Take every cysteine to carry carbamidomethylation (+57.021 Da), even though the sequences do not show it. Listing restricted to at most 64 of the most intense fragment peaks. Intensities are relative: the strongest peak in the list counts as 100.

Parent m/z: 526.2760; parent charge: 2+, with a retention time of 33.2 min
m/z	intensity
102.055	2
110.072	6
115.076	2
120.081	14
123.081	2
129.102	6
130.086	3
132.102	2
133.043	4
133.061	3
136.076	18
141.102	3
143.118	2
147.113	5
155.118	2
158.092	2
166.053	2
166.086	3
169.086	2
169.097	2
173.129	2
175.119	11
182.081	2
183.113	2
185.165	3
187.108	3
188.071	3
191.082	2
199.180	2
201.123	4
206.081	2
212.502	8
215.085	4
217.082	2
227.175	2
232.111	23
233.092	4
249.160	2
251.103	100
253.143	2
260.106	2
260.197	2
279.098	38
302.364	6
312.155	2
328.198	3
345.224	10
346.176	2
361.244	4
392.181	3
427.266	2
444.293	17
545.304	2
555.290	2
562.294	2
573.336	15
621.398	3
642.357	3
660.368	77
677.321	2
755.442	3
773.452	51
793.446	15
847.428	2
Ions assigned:
  175.119 y1
  345.224 y3
  444.293 y4
  573.336 y5
  660.368 y6
  773.452 y7
  279.098 b2
  392.181 b3
  158.092 y1-NH3
  328.198 y3-NH3
  427.266 y4-NH3
  642.357 y6-H2O
  755.442 y7-H2O
  251.103 a2
  173.129 internal LS-CO
  183.113 internal LS-H2O
  201.123 internal LS
  217.082 internal SE
  102.055 immonium E
  136.076 immonium Y
Candidate: DYLSEVGIR
Posterior probability: 0.99
Precursor mass error: +2.7 ppm
Matched intensity: 69%
Cleavages seen: 6 of 8
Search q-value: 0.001
Measured neutral mass: 1050.537 Da
Residues whose order the peaks leave open: D1-Y2, G7-I8

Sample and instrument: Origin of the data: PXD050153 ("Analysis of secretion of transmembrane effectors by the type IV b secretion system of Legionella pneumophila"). Source organism: Legionella pneumophila. Digested with trypsin. Measured on Q Exactive (HCD).